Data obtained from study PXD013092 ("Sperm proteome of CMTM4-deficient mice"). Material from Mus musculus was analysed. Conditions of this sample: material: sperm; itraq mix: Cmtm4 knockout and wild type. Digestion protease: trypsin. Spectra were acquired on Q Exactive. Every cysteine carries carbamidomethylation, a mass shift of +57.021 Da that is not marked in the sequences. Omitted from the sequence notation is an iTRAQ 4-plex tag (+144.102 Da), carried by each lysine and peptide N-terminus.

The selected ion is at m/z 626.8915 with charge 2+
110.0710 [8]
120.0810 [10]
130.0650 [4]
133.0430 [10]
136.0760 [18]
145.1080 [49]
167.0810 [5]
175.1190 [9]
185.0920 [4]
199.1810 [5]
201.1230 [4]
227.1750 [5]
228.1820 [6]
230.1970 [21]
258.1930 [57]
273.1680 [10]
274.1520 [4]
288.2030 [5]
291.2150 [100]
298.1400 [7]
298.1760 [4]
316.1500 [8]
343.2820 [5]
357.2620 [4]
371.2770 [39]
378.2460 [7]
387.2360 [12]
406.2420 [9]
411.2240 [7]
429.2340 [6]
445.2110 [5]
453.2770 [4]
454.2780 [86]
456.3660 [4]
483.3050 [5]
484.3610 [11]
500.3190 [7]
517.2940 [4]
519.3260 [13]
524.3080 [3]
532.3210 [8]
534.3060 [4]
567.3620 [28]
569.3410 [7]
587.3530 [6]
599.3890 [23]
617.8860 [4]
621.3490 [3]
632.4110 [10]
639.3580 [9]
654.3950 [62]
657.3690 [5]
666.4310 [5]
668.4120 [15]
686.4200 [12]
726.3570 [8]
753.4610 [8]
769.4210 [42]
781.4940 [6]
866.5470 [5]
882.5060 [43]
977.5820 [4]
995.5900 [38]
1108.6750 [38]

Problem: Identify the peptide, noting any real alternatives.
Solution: LIIN[+0.9840]SLYK
Confidence: 0.85
Other contenders: ILIDSIYK (confidence 0.15)
Different peptides fit this precursor.

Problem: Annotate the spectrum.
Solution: 136.08 is immonium Y; 145.11 is intact tag; 199.18 is internal II-CO; 201.12 is internal SL; 227.18 is internal II; 230.20 is a1; 258.19 is b1; 291.22 is y1; 298.14 is internal IN[+0.9840]S-H2O; 316.15 is internal IN[+0.9840]S; 343.28 is a2; 371.28 is b2; 429.23 is internal IIN[+0.9840]S; 454.28 is y2; 456.37 is a3; 484.36 is b3; 567.36 is y3; 599.39 is b4; 617.89 is p-H2O^2; 654.40 is y4; 668.41 is b5-H2O; 686.42 is b5; 769.42 is y5; 781.49 is b6-H2O; 882.51 is y6; 977.58 is y7-H2O; 995.59 is y7

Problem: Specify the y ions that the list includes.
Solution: y1, y2, y3, y4, y5, y6 and y7.

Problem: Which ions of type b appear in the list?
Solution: b1, b2, b3, b4 and b5.

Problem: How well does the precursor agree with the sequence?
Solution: Expected m/z 626.8914; deviation +0.2 ppm.